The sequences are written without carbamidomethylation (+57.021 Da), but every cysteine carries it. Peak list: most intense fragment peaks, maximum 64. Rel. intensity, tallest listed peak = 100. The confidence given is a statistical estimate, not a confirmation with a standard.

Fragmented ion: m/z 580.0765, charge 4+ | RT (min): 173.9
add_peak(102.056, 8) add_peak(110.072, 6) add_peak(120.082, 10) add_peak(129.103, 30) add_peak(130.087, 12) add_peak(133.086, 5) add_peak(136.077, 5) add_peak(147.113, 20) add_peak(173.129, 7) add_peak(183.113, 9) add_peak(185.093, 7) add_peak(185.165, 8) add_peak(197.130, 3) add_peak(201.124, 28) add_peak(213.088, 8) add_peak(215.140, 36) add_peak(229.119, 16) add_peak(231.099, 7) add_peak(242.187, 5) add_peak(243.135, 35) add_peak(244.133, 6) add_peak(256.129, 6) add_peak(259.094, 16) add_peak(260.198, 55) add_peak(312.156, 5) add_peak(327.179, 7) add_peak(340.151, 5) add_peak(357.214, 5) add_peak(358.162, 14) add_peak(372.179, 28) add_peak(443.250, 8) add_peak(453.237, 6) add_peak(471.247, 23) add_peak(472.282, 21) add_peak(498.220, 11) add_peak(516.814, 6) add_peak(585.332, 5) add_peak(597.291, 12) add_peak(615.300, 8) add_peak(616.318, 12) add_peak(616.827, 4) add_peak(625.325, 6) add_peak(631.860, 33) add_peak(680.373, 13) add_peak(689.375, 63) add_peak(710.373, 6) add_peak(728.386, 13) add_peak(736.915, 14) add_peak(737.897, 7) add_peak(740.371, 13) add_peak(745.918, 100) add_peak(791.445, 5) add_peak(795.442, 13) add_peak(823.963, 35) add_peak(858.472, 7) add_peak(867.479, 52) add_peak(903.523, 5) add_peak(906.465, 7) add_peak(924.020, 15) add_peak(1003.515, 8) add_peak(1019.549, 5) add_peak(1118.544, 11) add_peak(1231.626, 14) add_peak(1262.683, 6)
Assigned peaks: 102.056 -> Imm-E; 129.103 -> y1-H2O+; 130.087 -> y1-NH3+; 136.077 -> Imm-Y; 147.113 -> y1+; 173.129 -> int. LS-CO; 183.113 -> int. LS-H2O; 185.093 -> int. PD-CO; 201.124 -> int. LS; 213.088 -> int. PD; 215.140 -> a2+; 229.119 -> int. EV; 231.099 -> int. TE; 242.187 -> y2-H2O+; 243.135 -> b2+; 259.094 -> int. EE; 260.198 -> y2+; 340.151 -> int. EEV-H2O; 357.214 -> y3-H2O+; 358.162 -> int. EEV; 372.179 -> b3+; 443.250 -> a4+; 453.237 -> b4-H2O+; 471.247 -> b4+; 472.282 -> y4+; 516.814 -> y8++; 631.860 -> y10++; 680.373 -> y11-H2O++; 689.375 -> y11++; 710.373 -> b7-H2O+; 728.386 -> b7+; 736.915 -> y12-H2O++; 745.918 -> y12++; 823.963 -> y14++; 858.472 -> y15-H2O++; 867.479 -> y15++; 924.020 -> y16++
Match: IEEVLSGVLDTELRYKPDLK (0.99)
Modified residues: none
Mass error: +8.3 ppm
Intensity explained: 79%
Species: Homo sapiens

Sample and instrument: Sampled organism(s): Homo sapiens. Digest: trypsin. Fragmentation by HCD.